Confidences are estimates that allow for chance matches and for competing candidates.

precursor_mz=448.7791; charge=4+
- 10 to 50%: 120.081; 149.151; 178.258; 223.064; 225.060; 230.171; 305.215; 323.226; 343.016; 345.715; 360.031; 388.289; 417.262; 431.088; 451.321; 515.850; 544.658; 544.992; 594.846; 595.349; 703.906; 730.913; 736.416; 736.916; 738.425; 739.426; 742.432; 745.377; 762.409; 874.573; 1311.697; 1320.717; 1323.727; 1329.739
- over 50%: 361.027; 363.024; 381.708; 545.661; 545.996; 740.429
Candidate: [+304.2071]-RGEDFK[+304.2071]K[+304.2071]
Conf.: 0.90
Lower-ranked matches: nothing close
PTMs: a TMTpro tag on the N-terminus, a TMTpro tag on K6 and a TMTpro tag on K7; Elemental formula: C62[13C]21H137N15[15N]6O21; Theoretical neutral mass: 1791.0825 Da; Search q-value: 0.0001; Species: Mus musculus; Order not shown by the fragments: R1-D4, F5-K6
Fragment ions: {"381.708": "b4 2+", "451.321": "y1", "762.409": "b4", "305.215": "cleaved tag", "120.081": "F immonium", "515.850": "y3 2+", "745.377": "b4-NH3"}

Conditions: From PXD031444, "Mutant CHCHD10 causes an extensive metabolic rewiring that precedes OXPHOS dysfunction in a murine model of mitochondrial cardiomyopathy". organism=Mus musculus. Recorded for this sample: material: heart. Peptides were generated by digestion with trypsin. Spectra were recorded on Orbitrap Fusion Lumos using HCD fragmentation.